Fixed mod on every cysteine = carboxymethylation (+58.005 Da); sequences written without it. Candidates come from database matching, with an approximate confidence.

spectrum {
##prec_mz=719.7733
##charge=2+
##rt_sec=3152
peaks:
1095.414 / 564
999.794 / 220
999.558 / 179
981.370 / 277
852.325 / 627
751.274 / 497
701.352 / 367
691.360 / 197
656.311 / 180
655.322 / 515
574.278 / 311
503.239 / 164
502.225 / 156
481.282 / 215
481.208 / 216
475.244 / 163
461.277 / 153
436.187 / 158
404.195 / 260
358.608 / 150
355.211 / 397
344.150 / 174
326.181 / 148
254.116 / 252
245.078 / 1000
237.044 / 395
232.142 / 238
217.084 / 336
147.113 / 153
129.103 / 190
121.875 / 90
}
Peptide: DEVNETCGEGDGR
Confidence: 0.99
Elemental formula: C53H83N17O28S | Calculated monoisotopic mass: 1437.5314 Da | Explained intensity: 44% | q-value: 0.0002 | Protein's organism: Homo sapiens | Measured neutral mass: 1437.532 Da | Stretches of unproven order: D1-E2, C7-E9, G10-D11, G12-R13
What each peak is:
217.084: a2
232.142: y2
245.078: b2
344.150: b3
404.195: y4
751.274: y7
852.325: y8
981.370: y9
1095.414: y10

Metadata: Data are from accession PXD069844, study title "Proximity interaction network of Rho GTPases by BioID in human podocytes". Taxonomy: Homo sapiens. The sample: material: immortalized podocytes, streptavidin pulldown; treatment: BioID bait Rac1; genotype: wild type. Proteins were cut into peptides with trypsin. For these measurements the instrument was Orbitrap Fusion.